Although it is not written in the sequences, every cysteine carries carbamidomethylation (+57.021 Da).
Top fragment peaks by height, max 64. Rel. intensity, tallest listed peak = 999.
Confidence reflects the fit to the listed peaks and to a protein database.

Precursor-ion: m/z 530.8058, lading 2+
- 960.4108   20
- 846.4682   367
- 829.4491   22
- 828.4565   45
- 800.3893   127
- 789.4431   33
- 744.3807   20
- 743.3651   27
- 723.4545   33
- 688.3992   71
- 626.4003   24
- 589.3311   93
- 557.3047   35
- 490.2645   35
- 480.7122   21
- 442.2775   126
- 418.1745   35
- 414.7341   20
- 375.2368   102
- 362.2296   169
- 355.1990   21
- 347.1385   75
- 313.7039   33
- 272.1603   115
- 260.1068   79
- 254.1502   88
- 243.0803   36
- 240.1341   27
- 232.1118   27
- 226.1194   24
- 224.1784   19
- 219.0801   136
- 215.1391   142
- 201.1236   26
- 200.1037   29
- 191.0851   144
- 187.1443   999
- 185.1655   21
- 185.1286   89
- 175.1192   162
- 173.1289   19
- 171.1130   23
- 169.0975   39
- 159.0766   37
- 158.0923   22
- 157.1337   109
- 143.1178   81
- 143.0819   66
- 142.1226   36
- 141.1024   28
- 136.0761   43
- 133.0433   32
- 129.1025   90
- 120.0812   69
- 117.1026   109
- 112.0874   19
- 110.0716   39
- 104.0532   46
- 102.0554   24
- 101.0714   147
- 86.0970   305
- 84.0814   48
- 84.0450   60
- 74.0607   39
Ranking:
1. TIGTVVDSIR, probability 99%
Calculated mass: 1059.5924 Da; Matched intensity: 55%; Bond coverage: 7 of 9
Peak labels: 74.0607 [a1]; 86.0970 [Imm-L/I]; 112.0874 [Imm-R-NH3]; 143.1178 [IG-CO internal]; 158.0923 [y1-NH3]; 159.0766 [GT internal]; 171.1130 [IG internal]; 173.1289 [TV-CO internal]; 175.1192 [y1]; 187.1443 [a2]; 201.1236 [TV internal]; 215.1391 [b2]; 254.1502 [b3-H2O]; 272.1603 [b3]; 355.1990 [b4-H2O]; 375.2368 [y3]; 414.7341 [y8-H2O^2+]; 490.2645 [y4]; 589.3311 [y5]; 688.3992 [y6]; 789.4431 [y7]; 828.4565 [y8-H2O]; 829.4491 [y8-NH3]; 846.4682 [y8]

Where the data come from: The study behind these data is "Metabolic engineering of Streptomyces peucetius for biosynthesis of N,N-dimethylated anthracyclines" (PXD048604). This sample is of Streptomyces peucetius subsp. caesius origin. Digest: trypsin. Instrument and fragmentation method: Q Exactive HF, HCD.